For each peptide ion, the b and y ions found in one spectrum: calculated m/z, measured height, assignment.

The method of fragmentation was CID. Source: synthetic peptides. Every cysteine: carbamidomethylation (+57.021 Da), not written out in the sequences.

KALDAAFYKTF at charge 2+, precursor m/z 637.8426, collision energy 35
200.139=2 (b2)
250.147=2 (b5^2)
267.134=30 (y2)
313.223=5 (b3)
395.229=13 (y3)
428.250=36 (b4)
481.735=3 (y8^2)
499.287=9 (b5)
504.779=7 (b9^2)
555.303=100 (b10^2)
558.292=13 (y4)
570.325=16 (b6)
705.361=12 (y5)
717.393=30 (b7)
776.398=11 (y6)
847.435=33 (y7)
880.456=63 (b8)
962.462=9 (y8)
1008.551=91 (b9)
1075.546=10 (y9)
1109.599=1 (b10)
1146.583=16 (y10)

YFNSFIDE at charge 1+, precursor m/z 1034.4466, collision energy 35
311.139=5 (b2)
376.171=5 (y3)
425.182=19 (b3)
512.214=14 (b4)
523.240=7 (y4)
610.272=11 (y5)
659.282=66 (b5)
724.315=36 (y6)
772.366=100 (b6)
871.383=5 (y7)
887.393=81 (b7)

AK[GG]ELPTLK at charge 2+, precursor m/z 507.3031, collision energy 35
147.113=1 (y1)
260.197=3 (y2)
314.182=22 (b2)
361.245=4 (y3)
443.225=21 (b3)
458.297=52 (y4)
471.785=21 (y7^2)
556.309=24 (b4)
571.381=30 (y5)
653.362=2 (b5)
700.424=100 (y6)
754.409=4 (b6)
867.493=12 (b7)

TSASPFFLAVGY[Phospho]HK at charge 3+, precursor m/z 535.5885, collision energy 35
189.087=14 (b2)
260.124=3 (b3)
284.172=1 (y2)
292.615=2 (y4^2)
342.149=3 (y5^2)
347.156=3 (b4)
377.668=2 (y6^2)
434.210=2 (y7^2)
444.209=2 (b5)
507.744=88 (y8^2)
581.278=1 (y9^2)
584.223=5 (y4)
629.805=25 (y10^2)
673.321=33 (y11^2)
683.291=2 (y5)
708.839=100 (y12^2)
729.826=3 (b13^2)
738.346=3 (b7)
752.355=24 (y13^2)
754.328=4 (y6)
851.430=2 (b8)
922.467=1 (b9)

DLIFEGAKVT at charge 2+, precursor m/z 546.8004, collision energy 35
219.134=8 (y2)
229.118=14 (b2)
342.202=16 (b3)
347.229=6 (y3)
376.203=2 (y7^2)
418.266=3 (y4)
432.745=10 (y8^2)
437.737=33 (b8^2)
475.287=14 (y5)
487.271=94 (b9^2)
489.271=15 (b4)
604.330=11 (y6)
618.313=9 (b5)
675.335=3 (b6)
746.372=15 (b7)
751.398=37 (y7)
864.483=16 (y8)
874.467=45 (b8)
973.535=100 (b9)